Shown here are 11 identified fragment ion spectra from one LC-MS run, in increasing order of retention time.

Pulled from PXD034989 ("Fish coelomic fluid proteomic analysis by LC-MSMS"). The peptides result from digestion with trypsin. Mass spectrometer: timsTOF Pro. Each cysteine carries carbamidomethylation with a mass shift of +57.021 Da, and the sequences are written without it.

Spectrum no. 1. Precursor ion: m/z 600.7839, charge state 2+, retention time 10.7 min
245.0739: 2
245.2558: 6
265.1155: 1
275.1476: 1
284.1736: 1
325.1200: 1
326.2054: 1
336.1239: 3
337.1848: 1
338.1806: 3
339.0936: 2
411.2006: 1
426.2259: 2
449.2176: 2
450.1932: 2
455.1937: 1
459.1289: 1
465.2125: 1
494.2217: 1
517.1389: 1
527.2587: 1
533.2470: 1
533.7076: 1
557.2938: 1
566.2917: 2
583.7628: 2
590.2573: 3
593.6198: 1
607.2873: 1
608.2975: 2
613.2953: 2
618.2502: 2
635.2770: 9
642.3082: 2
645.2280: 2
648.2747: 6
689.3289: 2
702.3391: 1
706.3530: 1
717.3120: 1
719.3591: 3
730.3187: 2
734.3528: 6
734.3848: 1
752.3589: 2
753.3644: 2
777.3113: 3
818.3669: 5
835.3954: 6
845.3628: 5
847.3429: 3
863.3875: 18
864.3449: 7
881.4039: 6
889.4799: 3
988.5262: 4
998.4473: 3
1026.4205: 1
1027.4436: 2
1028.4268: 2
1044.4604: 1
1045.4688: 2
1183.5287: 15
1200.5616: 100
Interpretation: RYEGEVEYR
Match probability: 0.99
Molecular formula: C52H77N15O18
Matched intensity: 59%
Backbone bonds with an ion: 6 of 8
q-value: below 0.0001
Peak assignments: y2 at 338.1806 | b3 at 449.2176 | y3-NH3 at 450.1932 | y4 at 566.2917 | b5-NH3 at 618.2502 | b5 at 635.2770 | a6 at 706.3530 | b6-NH3 at 717.3120 | b6 at 734.3528 | y6 at 752.3589 | a7 at 835.3954 | b7-H2O at 845.3628 | b7 at 863.3875 | y7 at 881.4039 | y8-NH3 at 1027.4436 | y8 at 1044.4604 | parent at 1200.5616

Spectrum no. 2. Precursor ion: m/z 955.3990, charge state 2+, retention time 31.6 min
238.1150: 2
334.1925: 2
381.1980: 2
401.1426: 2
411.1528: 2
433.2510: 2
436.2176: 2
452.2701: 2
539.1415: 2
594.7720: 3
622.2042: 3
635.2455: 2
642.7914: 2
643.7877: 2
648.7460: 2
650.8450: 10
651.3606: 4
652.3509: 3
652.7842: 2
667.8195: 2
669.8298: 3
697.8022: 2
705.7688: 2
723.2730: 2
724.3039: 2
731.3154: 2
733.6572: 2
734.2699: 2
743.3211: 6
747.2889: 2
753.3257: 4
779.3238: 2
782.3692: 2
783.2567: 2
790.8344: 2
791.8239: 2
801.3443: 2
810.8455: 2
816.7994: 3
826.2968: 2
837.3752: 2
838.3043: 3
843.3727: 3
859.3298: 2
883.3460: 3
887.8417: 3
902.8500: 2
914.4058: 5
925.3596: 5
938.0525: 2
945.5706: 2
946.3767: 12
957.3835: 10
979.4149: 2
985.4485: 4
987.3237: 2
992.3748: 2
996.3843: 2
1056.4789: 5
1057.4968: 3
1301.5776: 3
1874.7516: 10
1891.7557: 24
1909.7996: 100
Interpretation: EYNWNM(ox)AAANVACHDK
Match probability: 0.85
Molecular formula: C80H116N24O27S2
Matched intensity: 9%
Backbone bonds with an ion: 4 of 15
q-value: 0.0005
Protein match: LOW QUALITY PROTEIN: complement factor I (cfi, A0ABM3EF61)
Peak assignments: y13-H2O 2+ at 743.3211 | y7 at 843.3727 | y8 at 914.4058 | b7 at 925.3596 | y9 at 985.4485 | b8 at 996.3843 | y10 at 1056.4789

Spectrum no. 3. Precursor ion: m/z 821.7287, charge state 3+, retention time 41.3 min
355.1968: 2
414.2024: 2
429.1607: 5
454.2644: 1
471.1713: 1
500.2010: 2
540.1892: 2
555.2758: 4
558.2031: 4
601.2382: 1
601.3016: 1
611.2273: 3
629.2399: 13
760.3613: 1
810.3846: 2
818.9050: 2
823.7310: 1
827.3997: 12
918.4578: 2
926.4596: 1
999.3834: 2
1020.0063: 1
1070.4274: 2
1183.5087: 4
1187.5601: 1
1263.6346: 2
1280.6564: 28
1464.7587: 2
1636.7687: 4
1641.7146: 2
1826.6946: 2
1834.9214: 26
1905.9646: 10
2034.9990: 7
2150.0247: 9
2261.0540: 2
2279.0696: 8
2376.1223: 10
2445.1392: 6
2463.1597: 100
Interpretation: SPEDEAPTGDAIPEKVPENTNPR
Match probability: 0.99
Molecular formula: C103H163N29O41
Matched intensity: 92%
Backbone bonds with an ion: 12 of 22
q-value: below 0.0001
Peak assignments: internal-PEK at 355.1968 | y7 2+ at 414.2024 | b4 at 429.1607 | internal-PEKV at 454.2644 | internal-PEDE at 471.1713 | b5-H2O at 540.1892 | internal-PTGDAI at 555.2758 | b5 at 558.2031 | y5 at 601.3016 | b6-H2O at 611.2273 | b6 at 629.2399 | y21 3+ at 760.3613 | y7 at 827.3997 | y8 at 926.4596 | b10 at 999.3834 | b11 at 1070.4274 | b12 at 1183.5087 | y11-NH3 at 1263.6346 | y11 at 1280.6564 | y13 at 1464.7587 | b16 at 1636.7687 | y17 at 1834.9214 | y18 at 1905.9646 | y19 at 2034.9990 | y20 at 2150.0247 | y21-H2O at 2261.0540 | y21 at 2279.0696 | y22 at 2376.1223 | parent at 2463.1597

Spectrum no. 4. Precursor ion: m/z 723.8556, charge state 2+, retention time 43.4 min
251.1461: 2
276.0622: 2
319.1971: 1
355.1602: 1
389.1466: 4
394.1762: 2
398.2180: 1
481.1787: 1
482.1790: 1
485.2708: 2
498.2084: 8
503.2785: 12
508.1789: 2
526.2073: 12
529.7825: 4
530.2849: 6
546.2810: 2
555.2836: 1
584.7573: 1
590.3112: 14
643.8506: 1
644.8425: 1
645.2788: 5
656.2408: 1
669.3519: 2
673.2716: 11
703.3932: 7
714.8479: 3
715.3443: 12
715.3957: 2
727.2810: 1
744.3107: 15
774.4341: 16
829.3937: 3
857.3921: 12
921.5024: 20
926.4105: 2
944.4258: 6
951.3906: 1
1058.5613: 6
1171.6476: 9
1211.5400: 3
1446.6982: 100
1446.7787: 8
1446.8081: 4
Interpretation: CDLHFAISPSTAK
Match probability: 0.99
Molecular formula: C63H99N17O20S
Matched intensity: 89%
Backbone bonds with an ion: 8 of 12
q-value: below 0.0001
Peak assignments: b2 at 276.0622 | y3 at 319.1971 | b3 at 389.1466 | internal-LHF at 398.2180 | y5-H2O at 485.2708 | a4 at 498.2084 | y5 at 503.2785 | b4 at 526.2073 | y10 2+ at 529.7825 | y10 2+ 13C at 530.2849 | y6 at 590.3112 | a5 at 645.2788 | b5 at 673.2716 | y7 at 703.3932 | parent-H2O 2+ at 714.8479 | parent-NH3 2+ at 715.3443 | b6 at 744.3107 | y8 at 774.4341 | a7 at 829.3937 | b7 at 857.3921 | y9 at 921.5024 | b8-H2O at 926.4105 | b8 at 944.4258 | y10 at 1058.5613 | y11 at 1171.6476 | b11-H2O at 1211.5400 | parent at 1446.6982

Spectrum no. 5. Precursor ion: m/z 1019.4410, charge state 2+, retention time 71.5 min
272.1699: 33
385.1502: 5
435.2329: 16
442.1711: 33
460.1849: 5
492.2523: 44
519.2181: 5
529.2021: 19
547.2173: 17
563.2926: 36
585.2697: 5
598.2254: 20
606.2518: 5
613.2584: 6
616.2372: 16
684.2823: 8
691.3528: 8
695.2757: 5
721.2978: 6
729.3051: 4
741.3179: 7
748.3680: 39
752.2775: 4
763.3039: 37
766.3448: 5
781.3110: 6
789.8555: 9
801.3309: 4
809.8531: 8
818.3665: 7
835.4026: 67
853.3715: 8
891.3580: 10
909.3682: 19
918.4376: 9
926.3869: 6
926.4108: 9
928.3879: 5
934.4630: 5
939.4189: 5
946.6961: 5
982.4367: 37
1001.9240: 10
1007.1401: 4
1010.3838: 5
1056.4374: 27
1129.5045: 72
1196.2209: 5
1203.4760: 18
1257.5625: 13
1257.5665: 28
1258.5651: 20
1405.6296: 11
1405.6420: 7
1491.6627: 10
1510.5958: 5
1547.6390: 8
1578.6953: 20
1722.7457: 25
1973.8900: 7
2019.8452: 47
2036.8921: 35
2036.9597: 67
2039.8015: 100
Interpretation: (pyro)-QGFSGSSFQFM(ox)SGQAGYPR
Match probability: 0.99
Molecular formula: C90H124N24O29S
Matched intensity: 63%
Backbone bonds with an ion: 14 of 18
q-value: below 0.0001
Protein match: Inter-alpha-trypsin inhibitor heavy chain H3 isoform X1 (LOC106583443, A0A1S3P657)
Peak assignments: y2 at 272.1699 | b4-H2O at 385.1502 | y3 at 435.2329 | b5-H2O at 442.1711 | b5 at 460.1849 | y4 at 492.2523 | a6 at 519.2181 | b6-H2O at 529.2021 | b6 at 547.2173 | y5 at 563.2926 | b7-H2O at 616.2372 | y6 at 691.3528 | y7 at 748.3680 | b8-H2O at 763.3039 | b8 at 781.3110 | y14 2+ at 789.8555 | y15-NH3 2+ at 809.8531 | y15 2+ at 818.3665 | y8 at 835.4026 | y16-NH3 2+ at 853.3715 | b9-H2O at 891.3580 | b9 at 909.3682 | y9-CH4SO at 918.4376 | y17-H2O 2+ at 926.4108 | y9 at 982.4367 | b10 at 1056.4374 | y10 at 1129.5045 | b11 at 1203.4760 | y11 at 1257.5665 | y11 13C at 1258.5651 | y13 at 1491.6627 | y14 at 1578.6953 | y16 at 1722.7457

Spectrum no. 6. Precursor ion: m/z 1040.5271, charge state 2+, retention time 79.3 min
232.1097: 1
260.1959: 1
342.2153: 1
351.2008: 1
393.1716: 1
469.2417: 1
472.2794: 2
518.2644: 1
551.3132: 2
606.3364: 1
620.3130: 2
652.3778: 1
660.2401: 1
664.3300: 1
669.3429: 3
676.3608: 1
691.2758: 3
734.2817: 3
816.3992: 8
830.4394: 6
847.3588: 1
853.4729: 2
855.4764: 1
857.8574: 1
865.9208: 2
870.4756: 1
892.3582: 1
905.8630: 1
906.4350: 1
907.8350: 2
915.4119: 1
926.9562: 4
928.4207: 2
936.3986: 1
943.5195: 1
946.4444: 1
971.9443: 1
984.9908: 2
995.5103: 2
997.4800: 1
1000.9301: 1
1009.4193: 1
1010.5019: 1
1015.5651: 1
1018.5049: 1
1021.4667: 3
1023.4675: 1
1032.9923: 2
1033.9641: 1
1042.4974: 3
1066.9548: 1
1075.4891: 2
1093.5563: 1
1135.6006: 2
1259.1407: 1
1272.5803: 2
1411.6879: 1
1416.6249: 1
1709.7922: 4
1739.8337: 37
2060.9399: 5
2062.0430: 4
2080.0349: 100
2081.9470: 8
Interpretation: LNIPACFEEPSGITYQLK
Match probability: 0.90
Molecular formula: C94H146N22O29S
Matched intensity: 63%
Backbone bonds with an ion: 8 of 17
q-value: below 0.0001
Protein match: Beta-2-glycoprotein 1 (APOH, C0H7U1)
Peak assignments: y2 at 260.1959 | y4 at 551.3132 | y5 at 652.3778 | b6 at 669.3429 | internal-PACFEE at 734.2817 | b7 at 816.3992 | y16 2+ at 926.9562 | b8-NH3 at 928.4207 | y10 at 1135.6006 | y12 at 1411.6879 | y15 at 1739.8337 | parent at 2080.0349

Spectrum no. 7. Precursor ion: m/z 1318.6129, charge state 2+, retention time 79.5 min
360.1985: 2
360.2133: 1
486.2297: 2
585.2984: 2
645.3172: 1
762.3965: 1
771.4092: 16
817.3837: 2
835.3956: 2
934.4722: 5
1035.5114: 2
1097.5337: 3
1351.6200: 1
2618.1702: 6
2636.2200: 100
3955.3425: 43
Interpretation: GLEWVSYISSDGGSTYYPQSVQGR
Match probability: 0.90
Molecular formula: C117H170N30O40
Matched intensity: 72%
Backbone bonds with an ion: 9 of 23
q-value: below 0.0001
Protein match: Ig-like domain-containing protein (A0A674EIK9)
Peak assignments: y3 at 360.1985 | b4 at 486.2297 | b5 at 585.2984 | y7 at 771.4092 | b7-H2O at 817.3837 | b7 at 835.3956 | y8 at 934.4722 | b9 at 1035.5114 | y9 at 1097.5337 | b13 at 1351.6200 | parent at 2636.2200

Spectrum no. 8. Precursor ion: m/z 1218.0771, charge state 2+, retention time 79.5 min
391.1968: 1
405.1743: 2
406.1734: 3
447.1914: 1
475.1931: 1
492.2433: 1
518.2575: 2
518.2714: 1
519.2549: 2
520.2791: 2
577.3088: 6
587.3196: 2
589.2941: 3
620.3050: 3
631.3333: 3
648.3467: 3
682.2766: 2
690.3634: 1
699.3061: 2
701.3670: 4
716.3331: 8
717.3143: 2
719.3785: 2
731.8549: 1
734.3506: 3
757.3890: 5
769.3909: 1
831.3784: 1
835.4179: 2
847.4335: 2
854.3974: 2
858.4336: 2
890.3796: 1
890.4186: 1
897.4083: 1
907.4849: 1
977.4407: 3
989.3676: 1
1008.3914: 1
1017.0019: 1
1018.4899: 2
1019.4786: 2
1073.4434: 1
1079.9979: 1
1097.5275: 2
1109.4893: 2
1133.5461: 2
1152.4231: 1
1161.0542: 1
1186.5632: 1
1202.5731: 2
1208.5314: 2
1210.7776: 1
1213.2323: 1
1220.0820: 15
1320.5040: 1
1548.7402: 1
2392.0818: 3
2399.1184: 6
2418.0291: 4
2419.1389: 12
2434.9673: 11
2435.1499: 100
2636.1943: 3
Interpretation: NQYLTNPYSVAMTSYALANEGK
Match probability: 0.90
Molecular formula: C107H163N27O36S
Matched intensity: 49%
Backbone bonds with an ion: 7 of 21
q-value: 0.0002
Peak assignments: b3 at 406.1734 | y5 at 518.2575 | b4 at 519.2549 | b5 at 620.3050 | y6 at 631.3333 | b6-H2O at 716.3331 | b6-NH3 at 717.3143 | b6 at 734.3506 | y8-H2O at 847.4335 | b8-NH3 at 977.4407 | y21 2+ at 1161.0542 | parent at 2435.1499

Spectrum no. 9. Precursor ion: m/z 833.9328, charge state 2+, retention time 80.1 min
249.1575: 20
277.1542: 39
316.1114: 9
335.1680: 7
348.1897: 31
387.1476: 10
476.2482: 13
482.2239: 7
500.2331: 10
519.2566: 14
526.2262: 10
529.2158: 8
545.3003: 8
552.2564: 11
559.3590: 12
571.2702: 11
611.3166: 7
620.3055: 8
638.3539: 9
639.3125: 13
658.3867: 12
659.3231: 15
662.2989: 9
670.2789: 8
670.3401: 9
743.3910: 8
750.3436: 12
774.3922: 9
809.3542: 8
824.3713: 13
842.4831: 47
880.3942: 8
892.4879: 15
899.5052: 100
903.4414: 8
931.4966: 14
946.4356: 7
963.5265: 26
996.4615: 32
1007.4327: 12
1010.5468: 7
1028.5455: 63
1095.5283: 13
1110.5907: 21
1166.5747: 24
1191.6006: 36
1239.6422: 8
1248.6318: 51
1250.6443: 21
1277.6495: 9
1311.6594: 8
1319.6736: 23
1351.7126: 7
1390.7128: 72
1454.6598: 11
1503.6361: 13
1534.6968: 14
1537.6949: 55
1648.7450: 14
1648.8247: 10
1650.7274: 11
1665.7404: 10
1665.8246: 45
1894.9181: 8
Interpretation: YIAAGYEGPWTLIGR
Match probability: 0.99
Molecular formula: C79H115N19O21
Matched intensity: 47%
Backbone bonds with an ion: 8 of 14
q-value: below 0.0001
Peak assignments: a2 at 249.1575 | b2 at 277.1542 | b3 at 348.1897 | b5 at 476.2482 | y5 at 559.3590 | a6 at 611.3166 | b6 at 639.3125 | y14-H2O 2+ at 743.3910 | b7-H2O at 750.3436 | y7 at 842.4831 | y8 at 899.5052 | y9-H2O at 1010.5468 | y9 at 1028.5455 | y10 at 1191.6006 | y11 at 1248.6318 | y12 at 1319.6736 | y13 at 1390.7128
Probably mixed in: EADAIAVDGGEVYTAGK/2 at m/z 833.40, with b3 at 316.1114 | b4 at 387.1476 | b5 at 500.2331 | b6 at 571.2702 | b7 at 670.3401 | y10 at 996.4615 | y11 at 1095.5283

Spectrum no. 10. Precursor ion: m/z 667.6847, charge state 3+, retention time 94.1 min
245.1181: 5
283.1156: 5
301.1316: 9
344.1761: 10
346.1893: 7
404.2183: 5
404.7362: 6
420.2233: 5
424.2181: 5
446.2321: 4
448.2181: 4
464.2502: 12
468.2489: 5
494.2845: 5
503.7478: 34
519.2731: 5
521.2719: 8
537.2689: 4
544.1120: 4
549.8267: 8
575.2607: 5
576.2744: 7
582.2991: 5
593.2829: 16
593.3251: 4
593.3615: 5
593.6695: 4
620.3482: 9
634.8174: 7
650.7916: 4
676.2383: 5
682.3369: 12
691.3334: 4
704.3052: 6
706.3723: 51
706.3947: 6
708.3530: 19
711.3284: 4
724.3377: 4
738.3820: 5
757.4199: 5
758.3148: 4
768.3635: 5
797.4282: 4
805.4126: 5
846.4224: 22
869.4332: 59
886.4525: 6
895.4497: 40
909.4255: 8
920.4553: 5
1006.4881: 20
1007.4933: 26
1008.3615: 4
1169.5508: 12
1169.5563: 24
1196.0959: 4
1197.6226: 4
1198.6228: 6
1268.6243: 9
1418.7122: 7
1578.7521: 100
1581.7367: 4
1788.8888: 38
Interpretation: VLPIYFVYHYLETTSR
Match probability: 0.99
Molecular formula: C97H141N21O25
Matched intensity: 57%
Backbone bonds with an ion: 11 of 15
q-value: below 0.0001
Peak assignments: y4-H2O at 446.2321 | y4 at 464.2502 | y8 2+ at 503.7478 | internal-PIYF at 521.2719 | y9-H2O 2+ at 576.2744 | y5 at 593.2829 | y10 2+ at 634.8174 | y6 at 706.3723 | y11 2+ at 708.3530 | y13 2+ at 846.4224 | y7 at 869.4332 | y8 at 1006.4881 | y9 at 1169.5563 | y10 at 1268.6243 | y12 at 1578.7521 | y14 at 1788.8888

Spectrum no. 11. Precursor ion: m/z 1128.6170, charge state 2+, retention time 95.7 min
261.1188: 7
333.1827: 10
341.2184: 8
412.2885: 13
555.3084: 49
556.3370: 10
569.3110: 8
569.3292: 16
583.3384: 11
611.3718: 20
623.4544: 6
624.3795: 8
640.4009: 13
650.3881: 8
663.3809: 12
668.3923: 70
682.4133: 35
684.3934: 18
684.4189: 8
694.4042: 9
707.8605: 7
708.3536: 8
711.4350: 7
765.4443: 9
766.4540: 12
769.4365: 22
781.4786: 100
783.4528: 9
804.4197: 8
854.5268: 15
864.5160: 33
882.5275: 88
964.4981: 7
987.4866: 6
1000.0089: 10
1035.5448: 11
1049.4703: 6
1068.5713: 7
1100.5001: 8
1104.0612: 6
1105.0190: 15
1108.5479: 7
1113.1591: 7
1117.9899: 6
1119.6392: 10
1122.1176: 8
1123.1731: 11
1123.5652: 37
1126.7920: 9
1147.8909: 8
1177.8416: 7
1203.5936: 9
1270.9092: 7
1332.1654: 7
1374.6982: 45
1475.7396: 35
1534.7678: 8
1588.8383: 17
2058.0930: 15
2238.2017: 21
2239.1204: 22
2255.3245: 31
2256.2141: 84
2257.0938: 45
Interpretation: VVAVADILTPNQFEAELLTGR
Match probability: 0.90
Molecular formula: C101H166N26O32
Matched intensity: 50%
Backbone bonds with an ion: 7 of 20
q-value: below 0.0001
Peak assignments: y3 at 333.1827 | internal-VAVA at 341.2184 | b6 at 555.3084 | a7 at 640.4009 | b7-H2O at 650.3881 | b7 at 668.3923 | b8 at 781.4786 | a9 at 854.5268 | b9-H2O at 864.5160 | b9 at 882.5275 | y9 at 1035.5448 | y12 at 1374.6982 | y13 at 1475.7396 | y14 at 1588.8383 | y19 at 2058.0930 | parent at 2256.2141